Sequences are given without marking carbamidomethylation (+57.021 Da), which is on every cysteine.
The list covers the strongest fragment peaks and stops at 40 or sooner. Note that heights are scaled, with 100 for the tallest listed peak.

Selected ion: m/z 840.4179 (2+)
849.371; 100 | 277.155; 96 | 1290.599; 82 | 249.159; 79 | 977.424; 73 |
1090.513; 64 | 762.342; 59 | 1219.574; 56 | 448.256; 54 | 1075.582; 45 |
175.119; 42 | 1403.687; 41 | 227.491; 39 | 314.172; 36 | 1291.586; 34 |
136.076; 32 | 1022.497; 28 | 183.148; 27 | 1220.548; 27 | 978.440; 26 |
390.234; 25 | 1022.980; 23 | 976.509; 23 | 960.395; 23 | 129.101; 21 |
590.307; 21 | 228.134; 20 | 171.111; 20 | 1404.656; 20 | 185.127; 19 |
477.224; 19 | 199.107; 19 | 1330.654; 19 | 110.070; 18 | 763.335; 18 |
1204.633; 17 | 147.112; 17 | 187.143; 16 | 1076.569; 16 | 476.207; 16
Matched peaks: y_7 at 849.371 | b_2 at 277.155 | y_11 at 1290.599 | a_2 at 249.159 | y_8 at 977.424 | y_9 at 1090.513 | y_6 at 762.342 | y_10 at 1219.574 | y_1 at 175.119 | y_12 at 1403.687 | int(LAE) at 314.172 | imm(Y) at 136.076 | b_3 at 390.234 | y_8-NH3 at 960.395 | b_12 at 1404.656 | int(LA) at 185.127
Top candidate: LYLAELQSPEEMTR [confident]
Modified residues: none | Elemental formula: C73H118N18O25S | Calculated mass: 1678.8236 Da | Error: -1.4 ppm | Explained intensity: 59% | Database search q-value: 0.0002 | From protein: Tubulin-specific chaperone D (TBCD, Q28205) | Position in protein: 766-779 | Precursor neutral mass: 1678.821 Da

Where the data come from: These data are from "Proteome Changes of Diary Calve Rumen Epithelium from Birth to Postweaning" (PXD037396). Origin (species): Bos taurus. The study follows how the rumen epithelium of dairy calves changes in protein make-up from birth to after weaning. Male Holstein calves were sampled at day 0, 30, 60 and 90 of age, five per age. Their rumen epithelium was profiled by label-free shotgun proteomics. The sample: strain: Holstein; material: rumen epithelium. The digestion used trypsin. Instrument: Q Exactive HF (fragmentation by HCD).